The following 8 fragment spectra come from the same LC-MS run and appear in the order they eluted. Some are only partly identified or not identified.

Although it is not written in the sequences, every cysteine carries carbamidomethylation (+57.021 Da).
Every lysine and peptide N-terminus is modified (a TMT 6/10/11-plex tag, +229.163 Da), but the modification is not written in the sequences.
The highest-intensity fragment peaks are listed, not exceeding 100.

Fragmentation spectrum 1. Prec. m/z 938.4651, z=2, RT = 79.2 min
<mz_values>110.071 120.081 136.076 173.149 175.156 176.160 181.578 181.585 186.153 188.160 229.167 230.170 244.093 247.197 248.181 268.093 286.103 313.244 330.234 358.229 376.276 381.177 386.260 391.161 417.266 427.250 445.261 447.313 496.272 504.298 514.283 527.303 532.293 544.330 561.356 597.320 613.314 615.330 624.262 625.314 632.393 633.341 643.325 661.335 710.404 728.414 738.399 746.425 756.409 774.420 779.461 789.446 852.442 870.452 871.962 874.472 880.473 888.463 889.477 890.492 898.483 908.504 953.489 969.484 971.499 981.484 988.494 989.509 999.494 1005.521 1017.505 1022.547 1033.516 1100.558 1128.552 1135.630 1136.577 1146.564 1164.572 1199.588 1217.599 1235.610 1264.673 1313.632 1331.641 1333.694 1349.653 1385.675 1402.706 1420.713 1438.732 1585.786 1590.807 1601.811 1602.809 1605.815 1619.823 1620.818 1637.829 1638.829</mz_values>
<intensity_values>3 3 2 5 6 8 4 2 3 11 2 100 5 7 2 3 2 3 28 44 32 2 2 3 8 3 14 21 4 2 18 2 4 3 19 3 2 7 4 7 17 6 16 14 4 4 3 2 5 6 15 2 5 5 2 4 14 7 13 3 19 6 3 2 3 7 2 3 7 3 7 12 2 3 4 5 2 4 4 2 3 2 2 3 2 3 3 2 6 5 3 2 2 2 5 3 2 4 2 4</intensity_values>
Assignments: 376.276 -> y1, 447.313 -> y2, 561.356 -> y3, 632.393 -> y4, 779.461 -> y5, 908.504 -> y6, 1022.547 -> y7, 1135.630 -> y8, 1264.673 -> y9, 358.229 -> b1, 445.261 -> b2, 544.330 -> y3-NH3, 890.492 -> y6-H2O, 1005.521 -> y7-NH3, 1333.694 -> y10-H3PO4, 427.250 -> b2-H2O, 514.283 -> b3-H3PO4, 643.325 -> b4-H3PO4, 756.409 -> b5-H3PO4, 870.452 -> b6-H3PO4, 999.494 -> b7-H3PO4, 1146.564 -> b8-H3PO4, 1217.599 -> b9-H3PO4, 1331.641 -> b10-H3PO4, 330.234 -> a1, 417.266 -> a2, 889.477 -> parent-H3PO4 2+, 244.093 -> internal NE, 391.161 -> internal NEF, 120.081 -> immonium F, 230.170 -> intact tag
Call: QSS(ph)EINEFANAK
Confidence in the match: almost certain, 99%
Not ruled out: none found
Chemical formula: C72[13C]8H129N18[15N]2O29P
Bonds covered: 11 of 11
Taxon: Plasmodium falciparum

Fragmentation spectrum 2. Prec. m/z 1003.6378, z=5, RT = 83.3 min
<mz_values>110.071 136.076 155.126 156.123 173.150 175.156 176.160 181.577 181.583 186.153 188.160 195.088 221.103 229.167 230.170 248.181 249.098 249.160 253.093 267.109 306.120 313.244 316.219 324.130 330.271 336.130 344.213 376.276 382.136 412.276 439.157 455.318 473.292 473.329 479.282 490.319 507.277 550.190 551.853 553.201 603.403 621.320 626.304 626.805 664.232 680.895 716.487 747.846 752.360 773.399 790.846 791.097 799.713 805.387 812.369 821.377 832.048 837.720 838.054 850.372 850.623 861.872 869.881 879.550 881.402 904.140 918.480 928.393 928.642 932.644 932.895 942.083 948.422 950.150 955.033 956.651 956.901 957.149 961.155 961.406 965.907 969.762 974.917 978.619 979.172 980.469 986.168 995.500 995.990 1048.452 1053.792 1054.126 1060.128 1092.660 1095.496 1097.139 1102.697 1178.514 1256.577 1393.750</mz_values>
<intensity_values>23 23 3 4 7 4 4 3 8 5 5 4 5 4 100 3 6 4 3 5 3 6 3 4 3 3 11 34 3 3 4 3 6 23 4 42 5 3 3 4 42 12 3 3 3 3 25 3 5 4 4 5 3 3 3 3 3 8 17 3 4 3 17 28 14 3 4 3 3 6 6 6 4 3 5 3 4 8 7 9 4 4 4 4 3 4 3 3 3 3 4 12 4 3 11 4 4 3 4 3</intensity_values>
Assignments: 376.276 -> y1, 490.319 -> y2, 603.403 -> y3, 716.487 -> y4, 879.550 -> y5, 978.619 -> y6, 1092.660 -> y7, 1393.750 -> y10, 344.213 -> b1, 507.277 -> b2, 621.320 -> b3, 752.360 -> b4, 881.402 -> b5, 980.469 -> b6, 1095.496 -> b7, 626.304 -> b8 2+, 747.846 -> b10 2+, 812.369 -> b11 2+, 869.881 -> b12 2+, 837.720 -> b17 3+, 473.292 -> y2-NH3, 316.219 -> a1, 479.282 -> a2, 195.088 -> internal HG, 249.098 -> internal EH-H2O, 253.093 -> internal HD, 267.109 -> internal EH, 306.120 -> internal EHG-H2O, 324.130 -> internal EHG, 382.136 -> internal HDE, 439.157 -> internal DEHG, 110.071 -> immonium H, 136.076 -> immonium Y, 230.170 -> intact tag, 626.805 -> b8 2+ isotope, 838.054 -> b17 3+ isotope
Call: NYNMEVDRNEEDNKGEDES(ph)DT(ph)HDEHGEDNVYLLNK
Confidence in the match: almost certain, 99%
Not ruled out: none found
Chemical formula: C193[13C]12H314N53[15N]3O84P2S
Bonds covered: 20 of 34
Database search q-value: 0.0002
Taxon: Plasmodium falciparum

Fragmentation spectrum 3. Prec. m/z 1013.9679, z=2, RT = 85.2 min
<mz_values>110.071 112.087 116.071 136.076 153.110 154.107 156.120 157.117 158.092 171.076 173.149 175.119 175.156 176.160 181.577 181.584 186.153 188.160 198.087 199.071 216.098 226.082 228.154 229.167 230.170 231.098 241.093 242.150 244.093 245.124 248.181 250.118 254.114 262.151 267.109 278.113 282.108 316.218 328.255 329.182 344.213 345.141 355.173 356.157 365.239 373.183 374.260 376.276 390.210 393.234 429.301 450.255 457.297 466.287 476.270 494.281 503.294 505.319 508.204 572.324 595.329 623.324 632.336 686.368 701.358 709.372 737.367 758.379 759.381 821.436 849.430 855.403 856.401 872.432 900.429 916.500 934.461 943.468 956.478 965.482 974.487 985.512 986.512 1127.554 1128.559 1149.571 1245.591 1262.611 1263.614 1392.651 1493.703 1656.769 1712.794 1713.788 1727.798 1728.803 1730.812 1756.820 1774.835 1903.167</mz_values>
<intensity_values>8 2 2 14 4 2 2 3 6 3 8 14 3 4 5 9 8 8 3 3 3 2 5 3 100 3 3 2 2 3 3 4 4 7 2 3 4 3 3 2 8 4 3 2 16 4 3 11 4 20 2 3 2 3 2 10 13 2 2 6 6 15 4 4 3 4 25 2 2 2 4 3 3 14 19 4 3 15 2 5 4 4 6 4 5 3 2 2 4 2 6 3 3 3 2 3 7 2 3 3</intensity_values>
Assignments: 175.119 -> y1, 262.151 -> y2, 390.210 -> y3, 503.294 -> y4, 632.336 -> y5, 393.234 -> b1, 494.281 -> b2, 623.324 -> b3, 737.367 -> b4, 900.429 -> b5, 1127.554 -> b7, 158.092 -> y1-NH3, 245.124 -> y2-NH3, 373.183 -> y3-NH3, 701.358 -> y6-H3PO4, 476.270 -> b2-H2O, 365.239 -> a1, 466.287 -> a2, 595.329 -> a3, 709.372 -> a4, 872.432 -> a5, 329.182 -> internal INT, 345.141 -> internal TEN, 508.204 -> internal TENY, 112.087 -> immonium R-NH3, 136.076 -> immonium Y, 230.170 -> intact tag, 1128.559 -> b7 isotope
Call: YTENYINTS(ph)ELQSR
Confidence in the match: highly likely, 90%
Not ruled out: YTENYINT(ph)SELQSR (less likely, 10%)
Too few site-determining ions to place the modification firmly.
Chemical formula: C81[13C]4H133N21[15N]O33P
Bonds covered: 11 of 13
Taxon: Plasmodium falciparum

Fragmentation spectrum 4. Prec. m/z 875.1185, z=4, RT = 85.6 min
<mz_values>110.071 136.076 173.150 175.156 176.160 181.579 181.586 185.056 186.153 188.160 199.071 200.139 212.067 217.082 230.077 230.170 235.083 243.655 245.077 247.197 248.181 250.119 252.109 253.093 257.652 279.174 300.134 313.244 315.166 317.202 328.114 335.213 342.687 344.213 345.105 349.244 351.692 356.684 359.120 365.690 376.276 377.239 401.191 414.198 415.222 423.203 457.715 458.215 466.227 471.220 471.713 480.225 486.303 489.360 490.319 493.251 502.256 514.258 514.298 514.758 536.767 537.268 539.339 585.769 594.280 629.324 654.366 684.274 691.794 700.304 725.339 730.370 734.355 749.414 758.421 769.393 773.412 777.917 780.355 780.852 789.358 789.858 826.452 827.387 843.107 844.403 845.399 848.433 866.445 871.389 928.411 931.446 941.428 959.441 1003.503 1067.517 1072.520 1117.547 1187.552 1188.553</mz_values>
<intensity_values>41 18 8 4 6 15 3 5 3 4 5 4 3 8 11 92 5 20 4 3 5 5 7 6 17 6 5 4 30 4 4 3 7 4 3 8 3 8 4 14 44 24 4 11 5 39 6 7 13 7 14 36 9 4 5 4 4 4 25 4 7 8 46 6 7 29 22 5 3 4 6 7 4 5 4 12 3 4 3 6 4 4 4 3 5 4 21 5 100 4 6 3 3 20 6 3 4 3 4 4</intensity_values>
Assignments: 376.276 -> y1, 539.339 -> y2, 654.366 -> y3, 769.393 -> y4, 866.445 -> y5, 1003.503 -> y6, 502.256 -> y6 2+, 1117.547 -> y7, 377.239 -> b1, 514.298 -> b2, 257.652 -> b2 2+, 629.324 -> b3, 315.166 -> b3 2+, 730.370 -> b4, 365.690 -> b4 2+, 845.399 -> b5, 423.203 -> b5 2+, 959.441 -> b6, 480.225 -> b6 2+, 1072.520 -> b7, 536.767 -> b7 2+, 1187.552 -> b8, 594.280 -> b8 2+, 848.433 -> y5-H2O, 493.251 -> y6-H2O 2+, 789.358 -> y11-H3PO4 2+, 356.684 -> b4-H2O 2+, 827.387 -> b5-H2O, 414.198 -> b5-H2O 2+, 941.428 -> b6-H2O, 471.220 -> b6-H2O 2+, 471.713 -> b6-NH3 2+, 585.769 -> b8-NH3 2+, 700.304 -> b10-NH3 2+, 349.244 -> a1, 486.303 -> a2, 931.446 -> a6, 199.071 -> internal DT-H2O, 217.082 -> internal DT, 230.077 -> internal DN, 245.077 -> internal DE, 252.109 -> internal NH, 253.093 -> internal HD, 328.114 -> internal PDD, 345.105 -> internal DND, 359.120 -> internal NDE, 110.071 -> immonium H, 136.076 -> immonium Y, 230.170 -> intact tag, 537.268 -> b7 2+ isotope, 789.858 -> y11-H3PO4 2+ isotope, 1188.553 -> b8 isotope
Call: FHDTDNLDNDENYES(ph)FDNHPDDYK
Confidence in the match: highly likely, 90%
Not ruled out: FHDTDNLDNDENY(ph)ESFDNHPDDYK (less likely, 10%)
Too few site-determining ions to place the modification firmly.
Chemical formula: C142[13C]8H208N35[15N]2O58P
Bonds covered: 15 of 23
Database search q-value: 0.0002
Taxon: Plasmodium falciparum

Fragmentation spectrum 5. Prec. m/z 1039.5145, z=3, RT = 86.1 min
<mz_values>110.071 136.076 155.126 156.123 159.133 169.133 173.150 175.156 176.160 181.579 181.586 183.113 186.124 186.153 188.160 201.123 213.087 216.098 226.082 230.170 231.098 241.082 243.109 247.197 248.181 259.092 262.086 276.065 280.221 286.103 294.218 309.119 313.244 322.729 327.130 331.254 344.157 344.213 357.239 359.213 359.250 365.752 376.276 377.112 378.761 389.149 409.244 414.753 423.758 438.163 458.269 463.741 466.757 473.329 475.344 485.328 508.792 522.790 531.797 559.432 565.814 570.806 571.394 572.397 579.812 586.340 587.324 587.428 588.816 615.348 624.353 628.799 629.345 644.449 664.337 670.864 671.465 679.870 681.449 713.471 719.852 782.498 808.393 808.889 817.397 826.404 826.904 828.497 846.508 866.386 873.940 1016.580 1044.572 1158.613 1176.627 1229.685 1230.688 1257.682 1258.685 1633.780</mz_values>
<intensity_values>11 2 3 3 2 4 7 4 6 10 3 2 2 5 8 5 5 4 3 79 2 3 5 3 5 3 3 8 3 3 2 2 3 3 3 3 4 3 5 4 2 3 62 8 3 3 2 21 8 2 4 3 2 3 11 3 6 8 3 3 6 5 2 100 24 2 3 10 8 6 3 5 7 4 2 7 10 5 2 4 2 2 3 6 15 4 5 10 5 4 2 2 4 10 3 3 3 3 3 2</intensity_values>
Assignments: 376.276 -> y1, 475.344 -> y2, 572.397 -> y3, 671.465 -> y4, 587.428 -> b1, 294.218 -> b1 2+, 644.449 -> b2, 322.729 -> b2 2+, 463.741 -> b4 2+, 628.799 -> b7 2+, 866.386 -> b11 2+, 359.250 -> y1-NH3, 782.498 -> y5-NH3, 713.471 -> b3-H3PO4, 357.239 -> b3-H3PO4 2+, 828.497 -> b4-H3PO4, 414.753 -> b4-H3PO4 2+, 458.269 -> b5-H3PO4 2+, 1044.572 -> b6-H3PO4, 522.790 -> b6-H3PO4 2+, 1158.613 -> b7-H3PO4, 579.812 -> b7-H3PO4 2+, 1257.682 -> b8-H3PO4, 629.345 -> b8-H3PO4 2+, 679.870 -> b9-H3PO4 2+, 719.852 -> b9-H2O 2+, 1633.780 -> b11-H3PO4, 817.397 -> b11-H3PO4 2+, 873.940 -> b12-H3PO4 2+, 559.432 -> a1, 183.113 -> internal VT-H2O, 201.123 -> internal VT, 213.087 -> internal ET-H2O, 216.098 -> internal TN, 231.098 -> internal ET, 241.082 -> internal EE-H2O, 243.109 -> internal NQ, 259.092 -> internal EE, 262.086 -> internal TC, 276.065 -> internal CD, 344.157 -> internal TNQ, 377.112 -> internal TCD, 389.149 -> internal CDI, 230.170 -> intact tag, 1258.685 -> b8-H3PO4 isotope
Call: KGS(ph)DSENVTCDIEETNQVPVK
Confidence in the match: highly likely, 95%
Not ruled out: KGSDS(ph)ENVTCDIEETNQVPVK (less likely, 5%)
Too few site-determining ions to place the modification firmly.
Chemical formula: C119[13C]12H218N30[15N]3O49PS
Bonds covered: 9 of 20
Taxon: Plasmodium falciparum

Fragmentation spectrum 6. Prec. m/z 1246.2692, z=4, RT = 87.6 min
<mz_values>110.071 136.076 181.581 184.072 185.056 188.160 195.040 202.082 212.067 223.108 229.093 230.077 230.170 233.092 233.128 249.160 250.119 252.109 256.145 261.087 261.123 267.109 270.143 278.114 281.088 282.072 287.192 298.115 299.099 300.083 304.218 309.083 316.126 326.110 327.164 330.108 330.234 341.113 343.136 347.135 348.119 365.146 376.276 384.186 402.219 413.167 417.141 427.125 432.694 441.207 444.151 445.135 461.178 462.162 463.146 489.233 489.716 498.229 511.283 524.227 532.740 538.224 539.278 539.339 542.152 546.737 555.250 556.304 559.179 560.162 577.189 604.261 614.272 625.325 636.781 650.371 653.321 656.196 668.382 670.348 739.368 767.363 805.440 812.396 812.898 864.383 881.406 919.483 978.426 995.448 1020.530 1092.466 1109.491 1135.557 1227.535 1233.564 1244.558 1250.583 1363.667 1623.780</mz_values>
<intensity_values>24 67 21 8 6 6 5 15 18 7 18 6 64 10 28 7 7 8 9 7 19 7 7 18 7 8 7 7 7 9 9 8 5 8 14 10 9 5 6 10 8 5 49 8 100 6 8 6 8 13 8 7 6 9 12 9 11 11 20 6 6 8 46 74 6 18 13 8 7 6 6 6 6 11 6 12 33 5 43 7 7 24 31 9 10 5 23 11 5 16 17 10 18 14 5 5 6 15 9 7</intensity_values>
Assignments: 376.276 -> y1, 539.339 -> y2, 668.382 -> y3, 805.440 -> y4, 919.483 -> y5, 1020.530 -> y6, 1135.557 -> y7, 1250.583 -> y8, 1363.667 -> y9, 1623.780 -> y11, 812.396 -> y11 2+, 287.192 -> b1, 402.219 -> b2, 539.278 -> b3, 270.143 -> b3 2+, 653.321 -> b4, 327.164 -> b4 2+, 767.363 -> b5, 384.186 -> b5 2+, 881.406 -> b6, 441.207 -> b6 2+, 995.448 -> b7, 498.229 -> b7 2+, 1109.491 -> b8, 555.250 -> b8 2+, 636.781 -> b9 2+, 650.371 -> y3-H2O, 1233.564 -> y8-NH3, 864.383 -> b6-NH3, 432.694 -> b6-NH3 2+, 978.426 -> b7-NH3, 489.716 -> b7-NH3 2+, 1092.466 -> b8-NH3, 546.737 -> b8-NH3 2+, 511.283 -> a3, 625.325 -> a4, 739.368 -> a5, 184.072 -> internal NS-H2O, 202.082 -> internal NS, 229.093 -> internal NN, 230.077 -> internal DN, 233.128 -> internal PY-CO, 250.119 -> internal NY-CO, 252.109 -> internal HN, 261.123 -> internal PY, 267.109 -> internal HE, 278.114 -> internal NY, 298.115 -> internal NSN-H2O, 316.126 -> internal NSN, 343.136 -> internal NNN, 347.135 -> internal NYS-H2O, 365.146 -> internal NYS, 489.233 -> internal PYLD, 604.261 -> internal PYLDD, 110.071 -> immonium H, 136.076 -> immonium Y, 230.170 -> intact tag, 812.898 -> y11 2+ isotope
Call: GDHNNNNNYNNS(ph)YDNNNYSDDIYNSNPYLDDTNHEYK
Confidence in the match: less likely, 30%
Not ruled out: GDHNNNNNYNNSYDNNNYS(ph)DDIYNSNPYLDDTNHEYK (less likely, 25%); GDHNNNNNYNNSYDNNNYSDDIYNS(ph)NPYLDDTNHEYK (less likely, 20%); GDHNNNNNYNNSY(ph)DNNNYSDDIYNSNPYLDDTNHEYK (less likely, 10%)
Too few site-determining ions to place the modification firmly.
Taxon: Plasmodium falciparum

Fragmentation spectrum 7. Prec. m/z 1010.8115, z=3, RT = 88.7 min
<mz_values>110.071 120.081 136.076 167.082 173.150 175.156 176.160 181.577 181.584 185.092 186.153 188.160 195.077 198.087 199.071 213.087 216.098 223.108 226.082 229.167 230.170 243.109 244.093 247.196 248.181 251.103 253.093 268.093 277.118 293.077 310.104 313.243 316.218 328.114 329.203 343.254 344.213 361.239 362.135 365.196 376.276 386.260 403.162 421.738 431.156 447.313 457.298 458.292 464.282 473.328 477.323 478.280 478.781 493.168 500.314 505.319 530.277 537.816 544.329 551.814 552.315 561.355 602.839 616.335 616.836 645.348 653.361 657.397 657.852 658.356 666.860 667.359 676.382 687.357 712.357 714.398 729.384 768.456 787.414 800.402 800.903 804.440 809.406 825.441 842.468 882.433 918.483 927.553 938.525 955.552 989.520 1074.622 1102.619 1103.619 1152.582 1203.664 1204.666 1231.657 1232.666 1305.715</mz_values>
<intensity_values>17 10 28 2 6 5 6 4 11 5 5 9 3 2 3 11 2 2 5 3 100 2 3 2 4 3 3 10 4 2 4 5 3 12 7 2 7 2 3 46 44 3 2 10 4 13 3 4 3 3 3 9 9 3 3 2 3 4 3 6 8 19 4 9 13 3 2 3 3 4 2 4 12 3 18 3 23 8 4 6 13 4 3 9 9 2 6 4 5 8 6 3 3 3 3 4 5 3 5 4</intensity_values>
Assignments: 376.276 -> y1, 447.313 -> y2, 561.355 -> y3, 676.382 -> y4, 804.440 -> y5, 918.483 -> y6, 989.520 -> y7, 1152.582 -> y8, 344.213 -> b1, 500.314 -> b2, 729.384 -> b4, 365.196 -> b4 2+, 842.468 -> b5, 421.738 -> b5 2+, 955.552 -> b6, 478.280 -> b6 2+, 1102.619 -> b7, 551.814 -> b7 2+, 1231.657 -> b8, 616.335 -> b8 2+, 666.860 -> b9 2+, 544.329 -> y3-NH3, 787.414 -> y5-NH3, 712.357 -> b4-NH3, 825.441 -> b5-NH3, 938.525 -> b6-NH3, 657.852 -> b9-H2O 2+, 809.406 -> b12-H3PO4 2+, 316.218 -> a1, 927.553 -> a6, 1074.622 -> a7, 1203.664 -> a8, 216.098 -> internal QD-CO, 243.109 -> internal NQ, 244.093 -> internal QD, 277.118 -> internal FE, 120.081 -> immonium F, 136.076 -> immonium Y, 230.170 -> intact tag, 478.781 -> b6 2+ isotope, 552.315 -> b7 2+ isotope, 616.836 -> b8 2+ isotope, 658.356 -> b9-H2O 2+ isotope, 1103.619 -> b7 isotope, 1204.666 -> a8 isotope, 1232.666 -> b8 isotope
Call: NRNDIIFETS(ph)TDYYANQDNAK
Confidence in the match: less likely, 30%
Not ruled out: NRNDIIFET(ph)STDYYANQDNAK (less likely, 30%); NRNDIIFETST(ph)DYYANQDNAK (less likely, 30%)
Too few site-determining ions to place the modification firmly.
Taxon: Plasmodium falciparum

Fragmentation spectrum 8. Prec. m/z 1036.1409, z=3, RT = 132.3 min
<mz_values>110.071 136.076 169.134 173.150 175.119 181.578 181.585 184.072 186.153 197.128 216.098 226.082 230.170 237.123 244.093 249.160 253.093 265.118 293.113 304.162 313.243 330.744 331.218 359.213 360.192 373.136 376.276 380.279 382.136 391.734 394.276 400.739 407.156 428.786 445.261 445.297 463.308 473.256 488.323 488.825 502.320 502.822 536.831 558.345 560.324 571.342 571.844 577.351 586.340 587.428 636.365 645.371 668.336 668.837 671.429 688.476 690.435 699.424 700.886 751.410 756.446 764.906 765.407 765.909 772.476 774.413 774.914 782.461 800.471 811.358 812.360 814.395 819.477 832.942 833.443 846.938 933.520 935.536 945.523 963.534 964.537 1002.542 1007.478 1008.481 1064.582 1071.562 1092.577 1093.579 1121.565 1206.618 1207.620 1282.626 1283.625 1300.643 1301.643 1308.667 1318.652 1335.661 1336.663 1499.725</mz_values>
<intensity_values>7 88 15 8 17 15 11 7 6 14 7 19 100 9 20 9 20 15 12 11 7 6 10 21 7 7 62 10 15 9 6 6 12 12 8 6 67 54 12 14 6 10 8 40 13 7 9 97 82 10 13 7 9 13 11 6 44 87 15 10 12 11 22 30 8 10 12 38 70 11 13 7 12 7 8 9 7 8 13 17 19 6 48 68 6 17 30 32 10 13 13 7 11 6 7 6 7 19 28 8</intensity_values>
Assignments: 376.276 -> y1, 463.308 -> y2, 577.351 -> y3, 690.435 -> y4, 819.477 -> y5, 933.520 -> y6, 359.213 -> b1, 473.256 -> b2, 586.340 -> b3, 699.424 -> b4, 800.471 -> b5, 963.534 -> b6, 1092.577 -> b7, 1206.618 -> b8, 1335.661 -> b9, 445.297 -> y2-H2O, 560.324 -> y3-NH3, 1002.542 -> y7-H3PO4, 782.461 -> b5-H2O, 945.523 -> b6-H2O, 331.218 -> a1, 445.261 -> a2, 558.345 -> a3, 671.429 -> a4, 772.476 -> a5, 935.536 -> a6, 1064.582 -> a7, 216.098 -> internal EN-CO, 226.082 -> internal EN-H2O, 237.123 -> internal TY-CO, 244.093 -> internal EN, 265.118 -> internal TY, 293.113 -> internal YE, 373.136 -> internal ENE, 407.156 -> internal YEN, 136.076 -> immonium Y, 230.170 -> intact tag, 964.537 -> b6 isotope, 1093.579 -> b7 isotope, 1207.620 -> b8 isotope, 1336.663 -> b9 isotope
Call: ENLLTYENEYINNS(ph)S(ph)NEINSK
Confidence in the match: more likely than not, 65%
Not ruled out: ENLLTYENEY(ph)INNSS(ph)NEINSK (less likely, 30%); ENLLTYENEY(ph)INNS(ph)SNEINSK (less likely, 5%)
Too few site-determining ions to place the modification firmly.
Taxon: Plasmodium falciparum

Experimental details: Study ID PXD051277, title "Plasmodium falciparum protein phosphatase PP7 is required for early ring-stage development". Sample organism: Plasmodium falciparum 3D7. The study examines the role of the calcium-dependent phosphatase PP7 in asexual blood-stage Plasmodium falciparum using a rapamycin-inducible DiCre gene disruption line. Schizonts from vehicle (DMSO) and rapamycin-treated PP7-HA:loxP parasites (five replicates each) were pooled into one TMT10plex set for phosphoproteomics, so each run mixes both conditions. Peptides were produced with trypsin as the protease. Data were collected with HCD fragmentation on Orbitrap Eclipse.